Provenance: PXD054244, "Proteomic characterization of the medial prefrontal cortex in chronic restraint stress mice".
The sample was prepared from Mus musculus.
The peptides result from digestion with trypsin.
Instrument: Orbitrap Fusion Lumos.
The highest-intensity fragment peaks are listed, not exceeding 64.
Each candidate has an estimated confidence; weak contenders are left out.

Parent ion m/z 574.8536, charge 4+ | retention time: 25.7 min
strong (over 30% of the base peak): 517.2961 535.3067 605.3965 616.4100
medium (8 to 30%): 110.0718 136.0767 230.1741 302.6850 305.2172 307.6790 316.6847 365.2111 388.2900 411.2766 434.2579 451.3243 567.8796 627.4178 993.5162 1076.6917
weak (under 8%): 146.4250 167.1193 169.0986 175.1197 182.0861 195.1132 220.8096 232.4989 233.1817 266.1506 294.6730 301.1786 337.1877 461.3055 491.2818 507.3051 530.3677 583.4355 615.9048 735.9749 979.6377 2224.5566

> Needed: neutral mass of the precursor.
The value is 2295.385 Da, the product of (m/z − 1.00728) and 4.

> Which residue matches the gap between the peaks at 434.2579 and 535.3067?
They sit 101.0488 apart, and that matches threonine (T) (residue mass 101.0477).

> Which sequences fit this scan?
* [+304.2071]-ETPPPPAAPPK[+304.2071]PGK[+304.2071] (99%)

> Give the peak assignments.
167.1193 [int. PP-CO] | 169.0986 [int. PA] | 195.1132 [int. PP] | 266.1506 [int. PPA] | 305.2172 [whole tag] | 337.1877 [int. PPAA] | 411.2766 [y6+++] | 434.2579 [b1] | 451.3243 [y1] | 507.3051 [a2] | 517.2961 [b2-H2O] | 530.3677 [int. PK[+304.2071]] | 535.3067 [b2] | 567.8796 [y5++] | 605.3965 [y3] | 616.4100 [y6++] | 627.4178 [int. PPK[+304.2071]] | 735.9749 [y9++]

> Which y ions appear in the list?
y1, y3, y5, y6 and y9.

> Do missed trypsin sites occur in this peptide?
Missed cleavages: none.

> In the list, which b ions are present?
b1 and b2.

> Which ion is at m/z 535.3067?
m/z 535.3067: b2, the first 2 residues (ET), charge 1+.